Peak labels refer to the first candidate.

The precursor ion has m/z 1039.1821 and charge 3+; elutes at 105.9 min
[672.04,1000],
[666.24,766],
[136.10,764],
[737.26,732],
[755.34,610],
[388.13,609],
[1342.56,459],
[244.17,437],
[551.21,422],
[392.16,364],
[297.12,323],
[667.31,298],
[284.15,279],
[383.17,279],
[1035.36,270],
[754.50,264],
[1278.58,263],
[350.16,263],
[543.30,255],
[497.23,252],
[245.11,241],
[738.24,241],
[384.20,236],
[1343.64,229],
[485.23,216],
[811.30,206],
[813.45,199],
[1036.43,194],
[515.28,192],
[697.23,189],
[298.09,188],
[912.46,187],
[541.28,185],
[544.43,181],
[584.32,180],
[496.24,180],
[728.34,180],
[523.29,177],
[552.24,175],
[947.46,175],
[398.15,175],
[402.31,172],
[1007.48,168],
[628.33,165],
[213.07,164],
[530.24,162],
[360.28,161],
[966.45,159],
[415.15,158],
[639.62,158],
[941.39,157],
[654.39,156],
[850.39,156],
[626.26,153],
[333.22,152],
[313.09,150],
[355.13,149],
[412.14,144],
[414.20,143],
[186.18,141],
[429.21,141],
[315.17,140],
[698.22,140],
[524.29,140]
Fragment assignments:
y(13)++	672.04
b(5)	666.24
imm(Y)	136.10
b(6)	737.26
b(3)	388.13
y(13)	1342.56
y(2)	244.17
b(4)	551.21
b(5) iso1	667.31
b(9)	1035.36
b(11)	1278.58
y(7)++	350.16
y(5)-H2O	497.23
b(6) iso1	738.24
y(13) iso1	1343.64
y(8)	813.45
b(9) iso1	1036.43
y(5)	515.28
y(14)++	728.34
b(4) iso1	552.24
b(8)-NH3	947.46
y(4)	402.31
a(9)	1007.48
y(6)	628.33
b(7)	850.39
Ranked matches: {"[Gln->pyro-Glu]-QYLYDAINAENPDAVLPM[Oxidation]GLDNAIIGTPK": "99%"}
Molecular formula: C139H215N33O46S
Calculated mass: 3114.5220 Da
Share of listed intensity explained: 53%
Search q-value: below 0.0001
Protein match: Virion structural protein (SPN3US_0142, G5DEN5)
Protein positions: 10-38
Neutral mass: 3114.524 Da
Residues the ladder does not order: Q1-L3, N8-A9, E10-N11, P12-V15, P17-D21, G26-T27, P28-K29

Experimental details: Taxon: Salmonella phage SPN3US. enzyme=trypsin. Mass spectrometer: Orbitrap Fusion Lumos. Expect fragment mass errors of up to 0.5 m/z.